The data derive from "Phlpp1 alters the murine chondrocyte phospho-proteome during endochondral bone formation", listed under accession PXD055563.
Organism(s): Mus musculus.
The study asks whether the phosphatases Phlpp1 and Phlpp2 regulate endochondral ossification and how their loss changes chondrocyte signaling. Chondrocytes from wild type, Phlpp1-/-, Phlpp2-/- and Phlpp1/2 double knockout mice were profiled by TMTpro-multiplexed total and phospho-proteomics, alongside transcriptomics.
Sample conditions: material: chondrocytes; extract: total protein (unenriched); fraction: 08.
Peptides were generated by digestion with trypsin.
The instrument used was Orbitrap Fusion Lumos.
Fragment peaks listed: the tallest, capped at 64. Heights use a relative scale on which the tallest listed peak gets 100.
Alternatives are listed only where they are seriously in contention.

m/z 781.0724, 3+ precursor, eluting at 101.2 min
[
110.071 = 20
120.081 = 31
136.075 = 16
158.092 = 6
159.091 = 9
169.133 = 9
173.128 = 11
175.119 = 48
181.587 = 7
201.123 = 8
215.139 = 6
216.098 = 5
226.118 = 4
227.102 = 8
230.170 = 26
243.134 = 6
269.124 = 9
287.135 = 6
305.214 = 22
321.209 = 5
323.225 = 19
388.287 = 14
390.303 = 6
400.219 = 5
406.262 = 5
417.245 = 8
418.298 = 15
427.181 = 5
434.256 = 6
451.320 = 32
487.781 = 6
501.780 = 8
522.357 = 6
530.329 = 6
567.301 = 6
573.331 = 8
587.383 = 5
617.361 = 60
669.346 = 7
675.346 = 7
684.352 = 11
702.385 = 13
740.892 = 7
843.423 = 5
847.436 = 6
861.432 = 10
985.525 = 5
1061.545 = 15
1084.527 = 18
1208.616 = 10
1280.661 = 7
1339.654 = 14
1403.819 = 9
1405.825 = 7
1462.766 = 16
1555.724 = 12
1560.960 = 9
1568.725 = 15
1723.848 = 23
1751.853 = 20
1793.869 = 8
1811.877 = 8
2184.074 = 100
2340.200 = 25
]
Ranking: {"[TMTpro]-ERPVSEMFSLEDSIIER": "secure, 99%"}
Theoretical neutral mass: 2340.1956 Da | Mass error: -0.1 ppm | Intensity explained: 47% | Backbone bonds with an ion: 12 of 16 | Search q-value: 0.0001 | Protein: Tyrosine-protein phosphatase non-receptor type 14 (Ptpn14, Q62130)
Peak assignments: immonium F = 120.08, y1-NH3 = 158.09, int(SL-CO) = 173.13, y1 = 175.12, int(SL) = 201.12, int(LE-CO) = 215.14, int(LE) = 243.13, y2-NH3 = 287.14, tag ion = 305.21, y3-NH3 = 400.22, a1 = 406.26, y3 = 417.25, b1 = 434.26, b6^2+ = 501.78, y4 = 530.33, b7^2+ = 567.30, b2-NH3 = 573.33, y5 = 617.36, b9-H2O^2+ = 675.35, b9^2+ = 684.35, b10^2+ = 740.89, y7-H2O = 843.42, y7 = 861.43, b6-NH3 = 985.53, y9 = 1061.55, y10 = 1208.62, b8 = 1280.66, y11 = 1339.65, b10-H2O = 1462.77, y13 = 1555.72, y15 = 1751.85, b13-H2O = 1793.87, b13 = 1811.88